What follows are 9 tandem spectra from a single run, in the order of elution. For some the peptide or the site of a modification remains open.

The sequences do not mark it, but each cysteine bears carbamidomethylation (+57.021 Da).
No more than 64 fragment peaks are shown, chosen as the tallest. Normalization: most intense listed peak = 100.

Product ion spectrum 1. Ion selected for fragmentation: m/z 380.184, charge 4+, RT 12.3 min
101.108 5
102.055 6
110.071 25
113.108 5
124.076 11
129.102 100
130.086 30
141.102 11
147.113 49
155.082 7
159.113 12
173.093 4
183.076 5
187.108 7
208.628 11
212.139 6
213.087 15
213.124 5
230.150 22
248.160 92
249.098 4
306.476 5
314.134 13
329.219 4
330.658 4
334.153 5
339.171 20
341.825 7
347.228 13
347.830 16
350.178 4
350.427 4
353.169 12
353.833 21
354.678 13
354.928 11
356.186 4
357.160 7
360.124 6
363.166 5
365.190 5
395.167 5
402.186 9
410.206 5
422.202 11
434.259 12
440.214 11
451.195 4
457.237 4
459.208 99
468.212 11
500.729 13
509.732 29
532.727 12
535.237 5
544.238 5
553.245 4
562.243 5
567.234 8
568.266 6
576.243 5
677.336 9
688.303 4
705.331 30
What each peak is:
  101.108 immonium K
  102.055 a1
  110.071 immonium H
  129.102 y1-H2O
  130.086 y1-NH3
  147.113 y1
  159.113 internal SV-CO
  173.093 a2
  183.076 b2-H2O
  187.108 internal SV
  208.628 y4-H2O^2
  213.087 internal PD
  230.150 y2-H2O
  248.160 y2
  329.219 y3-H2O
  347.228 y3
  353.169 b6-H2O^2
  360.124 internal PDM(ox)
  395.167 internal EQH
  402.186 b7-NH3^2
  434.259 y4
  440.214 b4-H2O
  457.237 internal AKEQ
  459.208 b8-H2O^2
  468.212 b8^2
  532.727 b9-H2O^2
  568.266 b5-H2O
  576.243 b10-H2O^2
  705.331 b6-H2O
Peptide call: EAKEQHPDM(ox)SVTK as its M+2 isotope
Est. probability: 85%
Could also be: EAKEQHP(ox)DMSVTK as its M+2 isotope 5%
Positional isomers that this scan does not fully resolve.
Monoisotopic mass: 1514.7035 Da | Order not shown by the fragments: E1-D8

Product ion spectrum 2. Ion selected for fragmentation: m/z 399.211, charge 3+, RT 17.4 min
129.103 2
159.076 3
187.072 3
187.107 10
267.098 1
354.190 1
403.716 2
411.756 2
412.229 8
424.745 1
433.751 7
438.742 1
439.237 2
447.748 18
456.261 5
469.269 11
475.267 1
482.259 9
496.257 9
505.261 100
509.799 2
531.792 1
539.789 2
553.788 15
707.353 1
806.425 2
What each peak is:
  159.076 a2
  187.072 b2
  187.107 y2
  403.716 b7-NH3^2
  412.229 b7^2
  438.742 b8-H2O^2
  439.237 b8-NH3^2
  447.748 b8^2
  496.257 b9-H2O^2
  505.261 b9^2
  531.792 y10-H2O^2
  553.788 b10^2
  806.425 b7-NH3
Peptide call: DAVRRPQADPA
Est. probability: 99%
Monoisotopic mass: 1194.6105 Da | Order not shown by the fragments: D1-A2, V3-Q7

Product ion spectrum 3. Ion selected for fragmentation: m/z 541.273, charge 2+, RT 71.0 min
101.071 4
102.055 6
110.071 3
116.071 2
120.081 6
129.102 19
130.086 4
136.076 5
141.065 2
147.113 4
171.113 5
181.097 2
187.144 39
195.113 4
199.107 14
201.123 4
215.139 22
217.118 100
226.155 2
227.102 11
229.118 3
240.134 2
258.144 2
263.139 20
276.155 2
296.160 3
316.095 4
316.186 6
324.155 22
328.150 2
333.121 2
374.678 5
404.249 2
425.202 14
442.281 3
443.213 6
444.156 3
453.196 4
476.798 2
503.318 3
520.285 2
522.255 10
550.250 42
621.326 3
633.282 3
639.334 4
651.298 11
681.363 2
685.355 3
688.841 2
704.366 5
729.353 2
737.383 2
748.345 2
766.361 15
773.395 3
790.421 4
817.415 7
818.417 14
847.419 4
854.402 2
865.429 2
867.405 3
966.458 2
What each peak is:
  102.055 y1-H2O
  187.144 a2
  195.113 internal PP
  199.107 y2-H2O
  215.139 b2
  217.118 y2
  227.102 internal PE
  296.160 internal TPP
  316.186 b3
  324.155 internal PPE
  328.150 y3-H2O
  425.202 y4-H2O
  443.213 y4
  453.196 internal PEPE
  550.250 internal PPEPE
  621.326 b6-H2O
  639.334 b6
  651.298 y6-H2O
  748.345 y7-H2O
  766.361 y7
  847.419 b8-H2O
  865.429 b8
  867.405 y8
Peptide call: TITPPEPEPT
Est. probability: 70%

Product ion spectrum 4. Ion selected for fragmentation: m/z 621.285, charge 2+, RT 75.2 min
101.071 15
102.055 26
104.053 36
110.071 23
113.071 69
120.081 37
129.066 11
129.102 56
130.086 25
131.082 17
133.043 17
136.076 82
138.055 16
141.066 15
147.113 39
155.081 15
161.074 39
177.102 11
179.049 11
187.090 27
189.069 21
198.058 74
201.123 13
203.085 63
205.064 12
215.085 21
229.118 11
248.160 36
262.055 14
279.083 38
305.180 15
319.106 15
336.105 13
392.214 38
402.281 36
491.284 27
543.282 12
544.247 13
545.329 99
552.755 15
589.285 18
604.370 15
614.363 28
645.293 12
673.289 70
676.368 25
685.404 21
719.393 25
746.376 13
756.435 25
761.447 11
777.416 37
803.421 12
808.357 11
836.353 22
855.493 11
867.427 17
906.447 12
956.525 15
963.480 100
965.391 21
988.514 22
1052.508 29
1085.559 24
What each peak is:
  102.055 immonium E
  104.053 immonium M
  129.102 y1-H2O
  130.086 y1-NH3
  147.113 y1
  215.085 b2-CH4SO
  248.160 y2
  279.083 b2
  336.105 b3
  545.329 y5
  589.285 precursor-CH4SO^2
  676.368 y6
  777.416 y7
  963.480 y9
Peptide call: MM(ox)GETMPSITK
Est. probability: 80%
Could also be: M(ox)MGETMPSITK 20%
Positional isomers that this scan does not fully resolve.

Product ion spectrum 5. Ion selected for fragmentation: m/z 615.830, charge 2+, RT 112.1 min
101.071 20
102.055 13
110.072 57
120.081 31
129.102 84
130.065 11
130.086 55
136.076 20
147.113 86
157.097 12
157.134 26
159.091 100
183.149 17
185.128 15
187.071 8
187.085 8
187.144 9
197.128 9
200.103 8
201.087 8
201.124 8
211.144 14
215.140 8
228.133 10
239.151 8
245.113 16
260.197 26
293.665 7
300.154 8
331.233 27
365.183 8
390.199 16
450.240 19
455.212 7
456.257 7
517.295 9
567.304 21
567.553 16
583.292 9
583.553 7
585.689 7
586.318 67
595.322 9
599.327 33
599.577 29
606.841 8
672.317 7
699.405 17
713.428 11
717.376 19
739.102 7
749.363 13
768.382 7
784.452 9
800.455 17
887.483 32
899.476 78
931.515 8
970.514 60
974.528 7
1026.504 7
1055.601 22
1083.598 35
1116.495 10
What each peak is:
  102.055 immonium E
  129.102 a2
  130.086 y1-NH3
  147.113 y1
  157.097 b2
  159.091 immonium W
  293.665 y5^2
  390.199 y3
  586.318 y5
  699.405 y6
  800.455 y7
  887.483 y8
Peptide call: GVWSTLPVNEK as its M+1 isotope
Est. probability: 90%
Monoisotopic mass: 1228.6452 Da | Order not shown by the fragments: G1-V2, P7-V8, N9-E10

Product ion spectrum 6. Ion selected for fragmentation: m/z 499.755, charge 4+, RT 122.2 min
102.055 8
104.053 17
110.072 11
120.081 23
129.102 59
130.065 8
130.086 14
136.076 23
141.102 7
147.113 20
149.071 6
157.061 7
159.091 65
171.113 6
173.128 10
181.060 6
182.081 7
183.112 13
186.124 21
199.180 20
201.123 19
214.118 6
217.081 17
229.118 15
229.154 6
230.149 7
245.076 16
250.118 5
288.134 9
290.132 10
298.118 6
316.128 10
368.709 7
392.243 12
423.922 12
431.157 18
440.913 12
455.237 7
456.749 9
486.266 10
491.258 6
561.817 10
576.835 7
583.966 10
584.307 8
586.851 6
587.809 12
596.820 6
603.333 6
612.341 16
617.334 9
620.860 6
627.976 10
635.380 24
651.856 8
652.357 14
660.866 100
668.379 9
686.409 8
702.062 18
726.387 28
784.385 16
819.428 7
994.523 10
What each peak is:
  102.055 immonium E
  104.053 immonium M
  120.081 immonium F
  129.102 y1-H2O
  130.086 y1-NH3
  147.113 y1
  159.091 immonium W
  201.123 a2
  217.081 internal DE-CO
  229.118 b2
  230.149 y2-H2O
  245.076 internal DE
  288.134 internal EW-CO
  298.118 internal EW-H2O
  316.128 internal EW
  431.157 internal DEW
  440.913 y11^3
  561.817 y9^2
  603.333 y10-H2O^2
  612.341 y10^2
  627.976 y15^3
  651.856 y11-H2O^2
  652.357 y11-NH3^2
  660.866 y11^2
  726.387 y12^2
  819.428 y13^2
  994.523 y8
Peptide call: LDEWMPTKENLRSFTK as its M+1 isotope
Est. probability: 99%
Monoisotopic mass: 1993.9931 Da | Order not shown by the fragments: E9-T15

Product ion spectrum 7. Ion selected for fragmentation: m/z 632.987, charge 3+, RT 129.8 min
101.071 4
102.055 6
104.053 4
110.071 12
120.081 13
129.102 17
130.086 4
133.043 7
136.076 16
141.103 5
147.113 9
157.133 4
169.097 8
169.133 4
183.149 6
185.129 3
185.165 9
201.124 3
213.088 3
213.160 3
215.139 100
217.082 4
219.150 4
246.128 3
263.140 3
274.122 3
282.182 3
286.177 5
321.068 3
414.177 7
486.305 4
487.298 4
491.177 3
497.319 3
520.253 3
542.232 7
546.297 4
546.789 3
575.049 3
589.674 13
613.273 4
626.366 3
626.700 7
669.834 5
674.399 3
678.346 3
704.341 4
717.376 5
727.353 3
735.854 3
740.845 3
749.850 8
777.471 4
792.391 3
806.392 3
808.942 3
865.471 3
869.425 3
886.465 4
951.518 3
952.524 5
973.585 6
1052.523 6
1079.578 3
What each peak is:
  101.071 immonium Q
  102.055 a1
  110.071 immonium H
  120.081 immonium F
  133.043 immonium C(cam)
  141.103 internal AP-CO
  157.133 internal IA-CO
  169.097 internal AP
  185.129 internal IA
  215.139 y2
  246.128 internal LC-CO
  274.122 internal LC
  282.182 internal IAP
  286.177 y3
  321.068 internal CC
  414.177 b3
  491.177 internal GLCC
  542.232 b4
  613.273 b5
  669.834 b12^2
  740.845 b13-H2O^2
  749.850 b13^2
  806.392 b14^2
Peptide call: EFHQAGKPIGLCCIAPV
Est. probability: 85%
Monoisotopic mass: 1895.9386 Da | Order not shown by the fragments: E1-H3, G6-C12, P16-V17

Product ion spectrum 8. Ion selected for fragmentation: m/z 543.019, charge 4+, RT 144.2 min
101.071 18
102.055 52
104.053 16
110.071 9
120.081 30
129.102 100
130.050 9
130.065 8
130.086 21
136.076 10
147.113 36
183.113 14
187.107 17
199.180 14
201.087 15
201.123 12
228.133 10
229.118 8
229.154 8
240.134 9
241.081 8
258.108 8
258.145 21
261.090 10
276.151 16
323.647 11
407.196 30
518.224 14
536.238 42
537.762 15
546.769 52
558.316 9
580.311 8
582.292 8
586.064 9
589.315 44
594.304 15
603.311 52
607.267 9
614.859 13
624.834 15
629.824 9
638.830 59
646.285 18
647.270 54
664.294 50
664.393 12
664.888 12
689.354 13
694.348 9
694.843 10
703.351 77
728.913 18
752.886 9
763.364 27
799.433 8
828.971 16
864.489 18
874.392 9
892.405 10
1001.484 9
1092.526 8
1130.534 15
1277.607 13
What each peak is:
  101.071 immonium Q
  102.055 immonium E
  104.053 immonium M
  120.081 immonium F
  129.102 y1-H2O
  130.086 y1-NH3
  147.113 y1
  183.113 internal SI-H2O
  201.087 internal AE
  201.123 internal SI
  228.133 internal VQ
  229.118 internal DL
  258.108 internal QE
  258.145 y2-H2O
  261.090 internal EM
  323.647 y5-H2O^2
  407.196 y3
  518.224 y4-H2O
  536.238 y4
  537.762 b9-H2O^2
  546.769 b9^2
  594.304 b10-H2O^2
  603.311 b10^2
  607.267 b5
  629.824 b11-H2O^2
  638.830 b11^2
  646.285 y5-H2O
  647.270 y5-NH3
  664.294 y5
  694.348 b12-H2O^2
  694.843 b12-NH3^2
  703.351 b12^2
  752.886 b13^2
  763.364 y6
  874.392 y7-H2O
  892.405 y7
  1092.526 b9
Peptide call: KFTDDLRESIAEVQEMEK as its M+1 isotope
Est. probability: 99%
Monoisotopic mass: 2167.0467 Da | Order not shown by the fragments: K1-D5, L6-S9, M16-E17

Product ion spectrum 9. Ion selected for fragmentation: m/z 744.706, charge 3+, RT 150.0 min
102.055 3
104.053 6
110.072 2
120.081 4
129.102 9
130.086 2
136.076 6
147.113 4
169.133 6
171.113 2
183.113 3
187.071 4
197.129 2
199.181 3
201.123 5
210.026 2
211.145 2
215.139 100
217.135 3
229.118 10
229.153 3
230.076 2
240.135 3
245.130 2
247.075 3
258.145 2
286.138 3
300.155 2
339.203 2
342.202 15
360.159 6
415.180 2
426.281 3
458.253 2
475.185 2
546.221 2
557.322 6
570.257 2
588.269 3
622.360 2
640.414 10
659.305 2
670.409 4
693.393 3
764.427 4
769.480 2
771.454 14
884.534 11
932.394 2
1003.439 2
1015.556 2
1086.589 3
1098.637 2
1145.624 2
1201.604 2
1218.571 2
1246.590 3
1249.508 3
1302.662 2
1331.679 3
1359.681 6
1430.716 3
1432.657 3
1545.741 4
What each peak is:
  104.053 immonium M
  187.071 internal DA
  197.129 y2-H2O
  201.123 a2
  211.145 internal IP
  215.139 y2
  217.135 internal LM-CO
  229.118 b2
  245.130 internal LM
  247.075 internal MD
  342.202 b3
  360.159 internal DLM
  426.281 internal GRVI
  458.253 internal LMGR
  475.185 internal DLMD
  570.257 b5-H2O
  588.269 b5
  640.414 y6
  659.305 b6
  771.454 y7
  884.534 y8
  932.394 b9
  1003.439 b10
  1098.637 y10
  1249.508 b12
Peptide call: LDLMDAGTDAMDVLMGRVIPV
Est. probability: 99%
Monoisotopic mass: 2231.1000 Da | Order not shown by the fragments: L1-D2, M4-D5, G7-D9, G16-I19, P20-V21

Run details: Taxon: Homo sapiens. Recorded for this sample: material: brain; extract: sarkosyl-insoluble fraction; method: label-free LC-MS/MS, Q Exactive Plus. Digest: trypsin. Fragmentation type: HCD.